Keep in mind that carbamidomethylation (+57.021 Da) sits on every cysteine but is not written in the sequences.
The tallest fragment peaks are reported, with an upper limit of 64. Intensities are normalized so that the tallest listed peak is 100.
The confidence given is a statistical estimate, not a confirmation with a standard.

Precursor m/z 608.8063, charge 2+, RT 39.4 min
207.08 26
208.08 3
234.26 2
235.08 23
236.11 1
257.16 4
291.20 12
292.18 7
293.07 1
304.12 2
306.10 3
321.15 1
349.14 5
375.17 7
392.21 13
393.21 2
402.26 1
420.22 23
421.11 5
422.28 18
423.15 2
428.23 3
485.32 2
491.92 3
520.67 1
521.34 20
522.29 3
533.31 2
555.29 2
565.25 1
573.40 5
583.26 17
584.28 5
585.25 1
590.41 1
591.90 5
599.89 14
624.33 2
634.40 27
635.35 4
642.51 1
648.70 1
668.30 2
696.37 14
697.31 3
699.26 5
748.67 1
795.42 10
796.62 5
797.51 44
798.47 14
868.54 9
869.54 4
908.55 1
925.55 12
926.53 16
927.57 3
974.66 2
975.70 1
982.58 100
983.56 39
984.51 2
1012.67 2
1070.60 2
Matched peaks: 234.26 y2, 291.20 y3, 422.28 y4, 521.34 y5, 634.40 y6, 797.51 y7, 868.54 y8, 925.55 y9, 982.58 y10, 491.92 y10++, 573.40 y11++, 235.08 b2, 292.18 b3, 349.14 b4, 420.22 b5, 583.26 b6, 696.37 b7, 795.42 b8, 926.53 b9, 1070.60 b11, 402.26 b5-H2O, 565.25 b6-H2O, 207.08 a2, 392.21 a5, 555.29 a6, 668.30 a7, 599.89 parent-H2O++, 421.11 b5 isotope, 423.15 y4 isotope, 522.29 y5 isotope, 584.28 b6 isotope, 635.35 y6 isotope, 697.31 b7 isotope, 798.47 y7 isotope, 869.54 y8 isotope, 927.57 b9 isotope
Sequence: AYGGAYIVMGSK (99%)
Chemical formula: C55H85N13O16S
Error: +1.8 ppm
Explained intensity: 82%
Bonds covered: 11 of 11
Observed mass: 1215.598 Da
Residues the ladder does not order: none

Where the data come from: The biological source of the sample is Cutibacterium granulosum DSM 20700. Proteins were digested with trypsin. MS2 spectra: CID, acquired on Orbitrap Fusion Lumos. Fragment m/z values are accurate only to about 0.5.